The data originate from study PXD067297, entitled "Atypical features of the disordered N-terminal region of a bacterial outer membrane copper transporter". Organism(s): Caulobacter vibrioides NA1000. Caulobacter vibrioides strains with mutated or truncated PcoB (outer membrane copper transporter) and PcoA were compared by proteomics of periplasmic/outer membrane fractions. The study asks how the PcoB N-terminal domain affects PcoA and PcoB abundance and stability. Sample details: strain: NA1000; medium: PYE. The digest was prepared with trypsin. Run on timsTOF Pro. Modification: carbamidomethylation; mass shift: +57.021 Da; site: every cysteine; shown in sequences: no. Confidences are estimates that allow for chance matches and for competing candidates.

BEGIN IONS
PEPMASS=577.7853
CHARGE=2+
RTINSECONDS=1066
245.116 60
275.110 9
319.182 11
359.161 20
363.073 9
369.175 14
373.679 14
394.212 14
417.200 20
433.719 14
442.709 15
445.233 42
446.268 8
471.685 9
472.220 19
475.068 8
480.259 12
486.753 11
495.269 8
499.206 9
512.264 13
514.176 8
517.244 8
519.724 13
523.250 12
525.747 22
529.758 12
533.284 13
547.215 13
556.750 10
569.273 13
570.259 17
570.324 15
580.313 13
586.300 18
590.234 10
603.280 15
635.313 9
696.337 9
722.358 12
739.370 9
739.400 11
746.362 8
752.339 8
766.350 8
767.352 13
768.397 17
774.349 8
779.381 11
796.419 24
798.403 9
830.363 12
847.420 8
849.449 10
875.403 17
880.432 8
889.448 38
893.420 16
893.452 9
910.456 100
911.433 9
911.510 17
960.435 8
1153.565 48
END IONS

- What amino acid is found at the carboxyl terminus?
  Glutamate, E.

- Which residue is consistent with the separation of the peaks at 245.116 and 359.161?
  Spacing 114.045 -> asparagine (N), residue mass 114.043.

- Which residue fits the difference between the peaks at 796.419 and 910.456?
  The peaks are 114.037 apart, matching asparagine (N) with residue mass 114.043.

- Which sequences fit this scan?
  1. KHQTLMGNPE | high

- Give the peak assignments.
  245.12: y2; 359.16: y3; 394.21: b3; 480.26: int. HQTL; 495.27: b4; 547.22: y5; 569.27: prec-NH3++; 722.36: b6-NH3; 739.40: b6; 779.38: b7-NH3; 796.42: b7; 893.42: b8-NH3; 910.46: b8

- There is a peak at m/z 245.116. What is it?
  Peak m/z 245.116 -> y2: the last 2 residues (PE), charge 1+.

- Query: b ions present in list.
  b3, b4, b6, b7 and b8.

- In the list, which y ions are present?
  y2, y3 and y5.